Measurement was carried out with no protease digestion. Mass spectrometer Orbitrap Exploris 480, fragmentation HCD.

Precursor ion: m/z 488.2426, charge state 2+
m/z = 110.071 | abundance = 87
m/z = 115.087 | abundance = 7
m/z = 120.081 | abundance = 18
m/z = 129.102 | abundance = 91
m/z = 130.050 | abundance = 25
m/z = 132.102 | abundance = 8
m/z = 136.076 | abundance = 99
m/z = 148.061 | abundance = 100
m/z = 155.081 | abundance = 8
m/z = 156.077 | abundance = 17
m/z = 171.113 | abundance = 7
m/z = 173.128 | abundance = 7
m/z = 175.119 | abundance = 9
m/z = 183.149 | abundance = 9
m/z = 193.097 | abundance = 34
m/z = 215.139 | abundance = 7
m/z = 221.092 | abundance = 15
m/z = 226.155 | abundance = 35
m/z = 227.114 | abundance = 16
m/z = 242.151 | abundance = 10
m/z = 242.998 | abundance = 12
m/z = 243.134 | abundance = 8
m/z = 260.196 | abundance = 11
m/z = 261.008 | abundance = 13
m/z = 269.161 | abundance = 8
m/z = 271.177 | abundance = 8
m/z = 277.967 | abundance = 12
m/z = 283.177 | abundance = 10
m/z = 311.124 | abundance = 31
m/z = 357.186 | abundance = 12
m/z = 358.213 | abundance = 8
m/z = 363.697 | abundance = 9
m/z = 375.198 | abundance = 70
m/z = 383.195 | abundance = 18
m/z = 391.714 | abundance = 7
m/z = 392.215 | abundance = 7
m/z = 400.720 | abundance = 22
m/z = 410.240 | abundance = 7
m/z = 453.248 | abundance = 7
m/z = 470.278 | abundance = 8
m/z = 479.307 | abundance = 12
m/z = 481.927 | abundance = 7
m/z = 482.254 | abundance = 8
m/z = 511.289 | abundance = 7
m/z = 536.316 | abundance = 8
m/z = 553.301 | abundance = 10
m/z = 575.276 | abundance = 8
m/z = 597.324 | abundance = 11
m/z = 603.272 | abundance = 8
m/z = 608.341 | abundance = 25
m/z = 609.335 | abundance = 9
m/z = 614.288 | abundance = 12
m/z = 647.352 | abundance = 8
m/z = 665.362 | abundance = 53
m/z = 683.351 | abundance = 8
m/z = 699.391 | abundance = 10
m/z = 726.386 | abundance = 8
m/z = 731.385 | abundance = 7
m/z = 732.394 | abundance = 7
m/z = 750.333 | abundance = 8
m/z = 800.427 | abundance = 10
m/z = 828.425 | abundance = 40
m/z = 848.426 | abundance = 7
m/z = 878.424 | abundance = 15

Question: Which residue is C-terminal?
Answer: Glutamate (E).

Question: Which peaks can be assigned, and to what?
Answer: 148.061 y1, 311.124 y2, 750.333 y7, 878.424 y8, 226.155 b2, 283.177 b3, 608.341 b6, 665.362 b7, 828.425 b8, 130.050 y1-H2O, 647.352 b7-H2O, 800.427 a8, 383.195 int(GPVE), 136.076 Imm-Y

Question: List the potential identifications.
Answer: PKGPVEGYE
Match confidence: 99%
Lower-ranked matches: nothing close

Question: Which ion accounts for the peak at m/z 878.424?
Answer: The annotation at m/z 878.424 is y8, which stands for the last 8 residues (KGPVEGYE), charge 1+.